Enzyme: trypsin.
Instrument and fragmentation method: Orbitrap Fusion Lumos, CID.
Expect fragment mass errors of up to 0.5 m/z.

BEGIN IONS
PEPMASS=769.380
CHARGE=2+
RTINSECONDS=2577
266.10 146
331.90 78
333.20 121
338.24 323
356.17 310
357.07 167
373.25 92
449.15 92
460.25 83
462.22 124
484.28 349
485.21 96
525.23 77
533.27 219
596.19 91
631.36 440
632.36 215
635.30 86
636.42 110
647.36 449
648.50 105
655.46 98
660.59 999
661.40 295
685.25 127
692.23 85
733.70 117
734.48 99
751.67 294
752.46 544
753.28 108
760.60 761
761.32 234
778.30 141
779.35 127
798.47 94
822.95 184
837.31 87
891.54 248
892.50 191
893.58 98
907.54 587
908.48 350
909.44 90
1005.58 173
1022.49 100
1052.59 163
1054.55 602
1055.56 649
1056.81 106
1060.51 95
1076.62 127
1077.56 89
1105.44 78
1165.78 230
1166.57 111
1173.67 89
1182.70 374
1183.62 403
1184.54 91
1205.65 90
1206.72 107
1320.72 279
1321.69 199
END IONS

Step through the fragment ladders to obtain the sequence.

The 2+ precursor ion, m/z 769.380, has neutral mass 1536.745 Da.

In the y series, reading runs from the C-terminus and begins at water plus a proton (19.018):
y ion 333.20: +314.18 = maybe K/Q + W; order not shown
y ion 462.22: +129.02 = E
y ion 533.27: +71.05 = A
y ion 647.36: +114.09 = N
y ion 907.54: +260.18 = maybe E + M, or F + L/I, or L/I + M(+15.99), or P + Y; order not shown
y ion 1054.55: +147.01 = F
y ion 1182.70: +128.15 = K/Q
MH+ minus the last y ion: 355.05 = residues not identified by this step

Starting from a proton (1.007), the b series reads from the N-terminus:
b ion 356.17: +355.16 = residues not identified by this step
b ion 484.28: +128.11 = K/Q
b ion 631.36: +147.08 = F
b ion 778.30: +146.94 = F
b ion 891.54: +113.24 = L/I
b ion 1005.58: +114.04 = N
b ion 1076.62: +71.04 = A
b ion 1205.65: +129.03 = E
b ion 1320.72: +115.07 = D
From the last b ion up to MH+ less water: 199.02 = maybe A + K/Q; order not shown

Partial sequence: <gap 355.16>(K/Q)FFLNAED<gap 199.02>. Each L may be isoleucine.

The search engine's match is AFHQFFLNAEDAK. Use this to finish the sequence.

- AFH: calculated 355.164, observed 355.16
- AK: calculated 199.132, observed 199.02
Whole peptide: calculated 1536.736 Da, measured 1536.745.

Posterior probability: 0.99
Ions assigned: 660.59 y11^2+, 760.60 precursor-18^2+, 1054.55 y9, 907.54 y8, 647.36 y6, 631.36 b5, 1182.70 y10, 908.48 y8 13C, 484.28 b4, 338.24 b3-18, 356.17 b3, 1320.72 b11, 891.54 b7, 533.27 y5, 632.36 b5 13C, 1321.69 b11 13C, 1005.58 b8, 778.30 b6, 1076.62 b9, 462.22 y4, 333.20 y3, 648.50 y6 13C, 485.21 b4 13C, 1205.65 b10, 1077.56 b9 13C